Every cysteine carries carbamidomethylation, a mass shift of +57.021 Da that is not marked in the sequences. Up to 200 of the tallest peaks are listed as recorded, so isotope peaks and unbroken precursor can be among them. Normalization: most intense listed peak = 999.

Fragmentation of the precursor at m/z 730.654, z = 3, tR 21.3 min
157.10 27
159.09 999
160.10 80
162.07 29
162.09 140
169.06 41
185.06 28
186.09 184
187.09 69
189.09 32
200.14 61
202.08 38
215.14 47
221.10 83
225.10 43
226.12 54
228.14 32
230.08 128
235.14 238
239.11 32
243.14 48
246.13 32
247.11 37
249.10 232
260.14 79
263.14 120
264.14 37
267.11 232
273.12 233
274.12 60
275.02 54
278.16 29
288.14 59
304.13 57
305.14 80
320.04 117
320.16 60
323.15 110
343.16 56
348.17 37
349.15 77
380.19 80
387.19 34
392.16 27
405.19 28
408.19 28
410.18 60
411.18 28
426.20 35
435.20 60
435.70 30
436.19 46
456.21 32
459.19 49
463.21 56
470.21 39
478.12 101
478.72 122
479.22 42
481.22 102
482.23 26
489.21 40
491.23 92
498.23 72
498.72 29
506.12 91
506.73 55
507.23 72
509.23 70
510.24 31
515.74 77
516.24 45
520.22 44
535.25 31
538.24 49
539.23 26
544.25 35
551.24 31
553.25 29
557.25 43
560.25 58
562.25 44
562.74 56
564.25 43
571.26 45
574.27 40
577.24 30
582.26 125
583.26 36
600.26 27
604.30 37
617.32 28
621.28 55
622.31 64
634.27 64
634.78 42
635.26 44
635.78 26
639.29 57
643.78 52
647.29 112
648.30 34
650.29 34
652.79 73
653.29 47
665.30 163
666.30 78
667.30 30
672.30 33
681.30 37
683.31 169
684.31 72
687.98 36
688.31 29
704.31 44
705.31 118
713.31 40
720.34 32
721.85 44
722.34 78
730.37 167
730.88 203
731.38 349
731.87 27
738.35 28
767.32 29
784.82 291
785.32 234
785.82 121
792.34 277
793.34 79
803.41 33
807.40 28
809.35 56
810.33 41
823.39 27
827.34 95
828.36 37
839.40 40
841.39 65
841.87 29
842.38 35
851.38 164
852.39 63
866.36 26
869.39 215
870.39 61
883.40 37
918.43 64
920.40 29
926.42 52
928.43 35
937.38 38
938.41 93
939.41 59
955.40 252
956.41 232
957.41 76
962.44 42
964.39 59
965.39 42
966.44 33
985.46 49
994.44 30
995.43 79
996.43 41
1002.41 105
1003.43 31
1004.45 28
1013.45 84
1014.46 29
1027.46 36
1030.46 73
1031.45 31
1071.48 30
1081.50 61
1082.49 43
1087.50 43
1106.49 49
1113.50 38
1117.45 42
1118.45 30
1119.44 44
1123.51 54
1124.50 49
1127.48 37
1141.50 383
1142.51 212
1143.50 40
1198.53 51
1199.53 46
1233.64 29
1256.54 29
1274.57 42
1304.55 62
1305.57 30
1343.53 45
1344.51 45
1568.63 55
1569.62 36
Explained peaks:
239.11 a2
249.10 b2-H2O
267.11 b2
278.16 y2
380.19 b3
491.23 b4-H2O
509.23 b4
510.24 b4 M+1
604.30 b5-H2O
784.82 y12^2
785.32 y12^2 M+1
785.82 y12^2 M+2
962.44 y15^2
964.39 y7
965.39 y7 M+1
1343.53 y10
1568.63 y12
1569.62 y12 M+1
Candidates:
- EHLEIPQSEYHCQCTMK (prob. 0.90)
PTMs: only the fixed ones
Matched intensity: 12%
Observed mass: 2188.940 Da
Order not fixed by the main ion series: E1-H2, P6-Q7, S8-Y10, H11-T15, M16-K17

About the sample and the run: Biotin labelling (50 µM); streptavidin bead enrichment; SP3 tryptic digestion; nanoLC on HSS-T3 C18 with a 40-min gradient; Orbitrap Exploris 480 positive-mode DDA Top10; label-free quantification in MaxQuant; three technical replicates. Conditions of this sample: organism: Plasmodium falciparum; strain: NF54; extract: streptavidin pull-down of biotinylated proteins; method: nanoLC-MS/MS Orbitrap Exploris 480 DDA positive mode. Proteins were cut into peptides with trypsin. Ions fragmented via HCD.